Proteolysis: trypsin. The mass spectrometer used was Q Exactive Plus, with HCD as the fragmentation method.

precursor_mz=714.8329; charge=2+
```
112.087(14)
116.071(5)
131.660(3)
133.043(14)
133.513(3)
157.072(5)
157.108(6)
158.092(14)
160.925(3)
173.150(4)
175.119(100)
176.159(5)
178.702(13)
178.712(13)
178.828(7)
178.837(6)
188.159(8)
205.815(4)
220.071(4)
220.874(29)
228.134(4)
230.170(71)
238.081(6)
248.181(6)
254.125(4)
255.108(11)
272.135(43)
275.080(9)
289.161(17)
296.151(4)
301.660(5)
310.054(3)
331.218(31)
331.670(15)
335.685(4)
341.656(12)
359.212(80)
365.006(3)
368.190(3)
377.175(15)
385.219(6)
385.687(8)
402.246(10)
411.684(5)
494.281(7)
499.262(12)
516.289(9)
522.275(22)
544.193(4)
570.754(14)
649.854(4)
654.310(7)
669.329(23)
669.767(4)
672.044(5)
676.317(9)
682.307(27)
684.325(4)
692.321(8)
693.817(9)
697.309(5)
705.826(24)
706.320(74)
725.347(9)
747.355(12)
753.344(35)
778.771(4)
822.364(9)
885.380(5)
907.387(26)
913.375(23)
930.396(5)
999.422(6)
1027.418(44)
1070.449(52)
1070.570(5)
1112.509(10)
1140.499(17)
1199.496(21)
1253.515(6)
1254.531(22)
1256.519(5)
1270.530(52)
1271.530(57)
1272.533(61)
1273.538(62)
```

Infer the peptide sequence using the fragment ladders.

The precursor at m/z 714.8329, charge 2+, has a neutral mass of 1427.651 Da.

Series: y; read from: C-terminus; start: water plus a proton (19.018):
y1 175.119: +156.101 = R
y2 289.161: +114.042 = N
y3 402.246: +113.085 = L/I
y4 516.289: +114.043 = N
y5 676.317: +160.028 = C(+57.02)
y6 747.355: +71.038 = A
y7 907.387: +160.032 = C(+57.02)
y8 1070.449: +163.062 = Y
The whole peptide (MH+) lies 358.21 above the last y ion, matching E with the terminal +229.16

b ions in order from the N-terminus, measured from a proton (1.007):
b1 359.212: +358.205 = E with the terminal +229.16
b2 522.275: +163.063 = Y
b3 682.307: +160.032 = C(+57.02)
b4 753.344: +71.037 = A
b5 913.375: +160.031 = C(+57.02)
b6 1027.418: +114.043 = N
b7 1140.499: +113.081 = L/I
b8 1254.531: +114.032 = N
(MH+ - H2O) less the final b ion: 156.12 = R

Answer: the peptide is [+229.1629]-EYC[+57.0215]AC[+57.0215]NINR, with calculated mass 1427.649 Da. The ladders do not distinguish L from I.

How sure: 99%
Ion assignments: 112.087 [Imm-R-NH3]; 133.043 [Imm-C(cam)]; 157.108 [y1-H2O]; 158.092 [y1-NH3]; 175.119 [y1]; 228.134 [int(NI)]; 230.170 [cleaved tag]; 272.135 [y2-NH3]; 275.080 [int(C[+57.0215]N)]; 289.161 [y2]; 331.218 [a1]; 359.212 [b1]; 385.219 [y3-NH3]; 402.246 [y3]; 494.281 [a2]; 499.262 [y4-NH3]; 516.289 [y4]; 522.275 [b2]; 654.310 [a3]; 676.317 [y5]; 682.307 [b3]; 705.826 [precursor-H2O^2]; 706.320 [precursor-NH3^2]; 725.347 [a4]; 747.355 [y6]; 753.344 [b4]; 885.380 [a5]; 907.387 [y7]; 913.375 [b5]; 999.422 [a6]; 1027.418 [b6]; 1070.449 [y8]; 1112.509 [a7]; 1140.499 [b7]; 1254.531 [b8]